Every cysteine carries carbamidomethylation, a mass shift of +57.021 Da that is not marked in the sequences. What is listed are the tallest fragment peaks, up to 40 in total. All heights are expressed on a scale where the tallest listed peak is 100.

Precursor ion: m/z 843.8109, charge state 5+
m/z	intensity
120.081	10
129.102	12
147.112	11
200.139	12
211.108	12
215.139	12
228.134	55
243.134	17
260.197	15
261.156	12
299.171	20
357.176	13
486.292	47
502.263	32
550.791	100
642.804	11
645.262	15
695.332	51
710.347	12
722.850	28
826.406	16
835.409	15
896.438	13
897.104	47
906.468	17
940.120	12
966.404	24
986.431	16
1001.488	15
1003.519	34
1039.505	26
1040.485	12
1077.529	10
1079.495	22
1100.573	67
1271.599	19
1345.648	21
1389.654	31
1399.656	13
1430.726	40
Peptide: LNECQLNNLNALEPDHRVESEGGLIQTW[+31.9898]NSQHPELK (long shot, 35%)
Peak annotations: b2 (228.134) | y4 (486.292) | y23+++ (897.104) | y27+++ (1039.505) | int LNA (299.171) | y10 (1271.599) | b8 (986.431) | y21+++ (826.406) | y2 (260.197) | b5 (645.262) | y26+++ (1001.488) | y11 (1399.656) | b3 (357.176) | a2 (200.139) | y24+++ (940.120) | y1-H2O (129.102) | b2-NH3 (211.108) | y1 (147.112)

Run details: The sample: organism: Glycine max; material: soybean protein isolate; extract: alkaline extraction, acid precipitation, soluble at pH 7.2, ultrafiltration 3 kDa. Protein cleavage by trypsin. Fragmentation by HCD; spectra measured on Orbitrap Exploris 480.